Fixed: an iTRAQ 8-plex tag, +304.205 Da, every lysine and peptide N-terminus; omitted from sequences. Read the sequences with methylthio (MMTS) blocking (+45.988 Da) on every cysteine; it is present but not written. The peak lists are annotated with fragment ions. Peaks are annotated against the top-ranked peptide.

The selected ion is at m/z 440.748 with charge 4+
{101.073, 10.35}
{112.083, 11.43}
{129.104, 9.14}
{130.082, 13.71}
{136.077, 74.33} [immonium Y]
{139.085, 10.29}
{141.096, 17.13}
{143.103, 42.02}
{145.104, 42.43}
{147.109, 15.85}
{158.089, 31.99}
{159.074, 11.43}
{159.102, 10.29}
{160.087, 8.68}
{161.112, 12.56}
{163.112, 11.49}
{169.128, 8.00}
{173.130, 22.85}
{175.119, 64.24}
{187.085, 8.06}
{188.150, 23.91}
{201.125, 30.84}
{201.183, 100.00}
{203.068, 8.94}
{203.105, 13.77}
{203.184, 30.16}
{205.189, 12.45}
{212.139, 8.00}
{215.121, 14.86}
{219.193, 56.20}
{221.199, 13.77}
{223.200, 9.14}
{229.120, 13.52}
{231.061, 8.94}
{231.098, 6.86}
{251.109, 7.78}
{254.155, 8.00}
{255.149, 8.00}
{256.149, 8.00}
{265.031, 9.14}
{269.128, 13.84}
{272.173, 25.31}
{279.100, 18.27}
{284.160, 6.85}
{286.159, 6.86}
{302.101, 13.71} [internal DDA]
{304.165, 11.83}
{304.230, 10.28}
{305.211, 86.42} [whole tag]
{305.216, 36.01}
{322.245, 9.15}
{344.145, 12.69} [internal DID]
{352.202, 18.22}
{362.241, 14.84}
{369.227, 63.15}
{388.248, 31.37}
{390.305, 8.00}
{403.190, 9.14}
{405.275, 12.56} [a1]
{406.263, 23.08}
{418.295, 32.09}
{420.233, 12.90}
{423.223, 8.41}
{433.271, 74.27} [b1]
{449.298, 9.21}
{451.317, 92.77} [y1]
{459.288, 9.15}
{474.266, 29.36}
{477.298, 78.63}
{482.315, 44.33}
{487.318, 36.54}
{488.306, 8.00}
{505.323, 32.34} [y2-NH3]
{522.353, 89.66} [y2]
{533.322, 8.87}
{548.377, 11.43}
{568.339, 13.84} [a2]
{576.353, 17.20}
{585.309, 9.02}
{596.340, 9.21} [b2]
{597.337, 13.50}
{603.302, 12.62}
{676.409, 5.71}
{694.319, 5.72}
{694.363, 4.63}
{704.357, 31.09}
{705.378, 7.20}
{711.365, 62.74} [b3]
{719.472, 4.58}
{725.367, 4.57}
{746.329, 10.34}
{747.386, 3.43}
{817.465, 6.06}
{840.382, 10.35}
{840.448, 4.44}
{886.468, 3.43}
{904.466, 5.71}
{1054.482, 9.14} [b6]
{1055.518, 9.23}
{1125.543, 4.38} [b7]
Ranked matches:
  QYDIDDAIAK - 0.99
Calculated monoisotopic mass: 1758.9613 Da; Matched intensity: 28%; Bond coverage: 7 of 9; Protein's organism: Homo sapiens; Observed mass: 1758.963 Da; Residues whose order the peaks leave open: I4-D6

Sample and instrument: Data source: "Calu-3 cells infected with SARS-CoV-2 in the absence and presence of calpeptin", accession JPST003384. The sample under study is from Homo sapiens. Sample details: strain: Calu-3; material: cells. Cleaved with trypsin. Tandem mass spectra were obtained on TripleTOF 5600.